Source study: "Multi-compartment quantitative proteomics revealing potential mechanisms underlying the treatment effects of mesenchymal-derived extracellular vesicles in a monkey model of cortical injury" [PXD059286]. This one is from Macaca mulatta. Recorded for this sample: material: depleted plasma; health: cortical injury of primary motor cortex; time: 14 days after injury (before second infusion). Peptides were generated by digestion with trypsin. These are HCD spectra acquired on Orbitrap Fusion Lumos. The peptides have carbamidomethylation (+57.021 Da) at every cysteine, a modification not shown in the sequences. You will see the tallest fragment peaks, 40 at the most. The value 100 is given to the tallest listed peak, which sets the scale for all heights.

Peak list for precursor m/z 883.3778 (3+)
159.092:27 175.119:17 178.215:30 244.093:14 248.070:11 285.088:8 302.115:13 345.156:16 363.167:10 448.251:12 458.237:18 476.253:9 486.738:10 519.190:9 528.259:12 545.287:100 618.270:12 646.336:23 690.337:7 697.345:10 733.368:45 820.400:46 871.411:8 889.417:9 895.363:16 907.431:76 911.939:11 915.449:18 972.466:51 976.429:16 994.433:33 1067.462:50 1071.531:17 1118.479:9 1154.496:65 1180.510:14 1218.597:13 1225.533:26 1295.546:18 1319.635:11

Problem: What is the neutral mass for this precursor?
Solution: 2647.112 Da, where the mass equals 3 times (m/z − 1.00728).

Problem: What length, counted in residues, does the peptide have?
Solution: Its length is 24 residues.

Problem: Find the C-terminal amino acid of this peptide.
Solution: That is arginine (R).

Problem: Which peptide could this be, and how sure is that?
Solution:
- FGGTICSGDVWDQASCSSSTPCIR, probability 99%

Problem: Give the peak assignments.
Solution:
imm. W	159.092
y1	175.119
internal-DQ	244.093
internal-CS	248.070
internal-WD	302.115
b4-H2O	345.156
b4	363.167
b5-H2O	458.237
b5	476.253
y4-NH3	528.259
y4	545.287
b6-H2O	618.270
y5	646.336
y6	733.368
y7	820.400
y8-H2O	889.417
b9	895.363
y8	907.431
b10-H2O	976.429
b10	994.433
y9	1067.462
y10	1154.496
b11	1180.510
y11	1225.533
b12	1295.546
Likely interfering peptide: EGETKAVDTVHTPEAAANFELTFVGPQHAGSYR, 4+, precursor 883.18. Ions: y6 690.337, y8 915.449, y9 972.466, y10 1071.531, y11 1218.597